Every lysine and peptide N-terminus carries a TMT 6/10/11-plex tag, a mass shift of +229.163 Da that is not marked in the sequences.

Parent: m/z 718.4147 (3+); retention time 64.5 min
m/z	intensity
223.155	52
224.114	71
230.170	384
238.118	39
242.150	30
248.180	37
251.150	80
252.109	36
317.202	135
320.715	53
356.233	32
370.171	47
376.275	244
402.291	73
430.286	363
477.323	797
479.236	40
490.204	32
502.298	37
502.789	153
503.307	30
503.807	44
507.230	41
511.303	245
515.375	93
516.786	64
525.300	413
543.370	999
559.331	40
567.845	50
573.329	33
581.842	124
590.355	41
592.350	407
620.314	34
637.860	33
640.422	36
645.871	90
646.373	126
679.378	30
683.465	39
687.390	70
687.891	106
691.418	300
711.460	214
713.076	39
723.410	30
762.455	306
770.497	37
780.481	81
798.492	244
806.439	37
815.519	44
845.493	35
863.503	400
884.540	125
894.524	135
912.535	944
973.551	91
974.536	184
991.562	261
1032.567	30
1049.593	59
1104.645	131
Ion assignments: y1 (376.275) | y2 (477.323) | y3 (592.350) | y4 (691.418) | y5 (762.455) | y6 (863.503) | y7 (991.562) | y8 (1104.645) | b1 (317.202) | b2 (430.286) | b3 (543.370) | b4 (640.422) | b5 (711.460) | b6 (798.492) | b7 (912.535) | b8 (1049.593) | b8^2 (525.300) | b9^2 (581.842) | b10^2 (645.871) | y6-18 (845.493) | y7-18 (973.551) | y7-17 (974.536) | b6-18 (780.481) | b7-18 (894.524) | b8-17 (1032.567) | b8-17^2 (516.786) | b9-17^2 (573.329) | b11-18^2 (687.390) | a2 (402.291) | a3 (515.375) | a5 (683.465) | a6 (770.497) | a7 (884.540) | internal HL-28 (223.155) | internal NH-28 (224.114) | internal LQ (242.150) | internal HL (251.150) | internal NH (252.109) | internal PASN (370.171) | internal PASNH (507.230) | internal PASNHL (620.314) | intact tag (230.170) | b10^2 isotope (646.373) | b11-18^2 isotope (687.891)
Matches:
#1 SLLPASNHLQTAVDTK, probability 99%
Modifications: only the fixed ones; Monoisotopic mass: 2152.2258 Da; Error: -1.6 ppm; Source protein: GH07286p (Dmel\CG13850, Q9VD14); Residues: 451-466; Measured neutral mass: 2152.222 Da

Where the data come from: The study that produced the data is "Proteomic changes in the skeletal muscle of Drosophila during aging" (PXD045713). The specimen is from Drosophila melanogaster. Experimental condition: run type: fraction series; strain: w1118; material: thorax (skeletal muscle), male; mixed conditions: age 1 week and 8 weeks; fraction: 1. The protease here was trypsin. MS/MS on Orbitrap Fusion, fragmentation by HCD.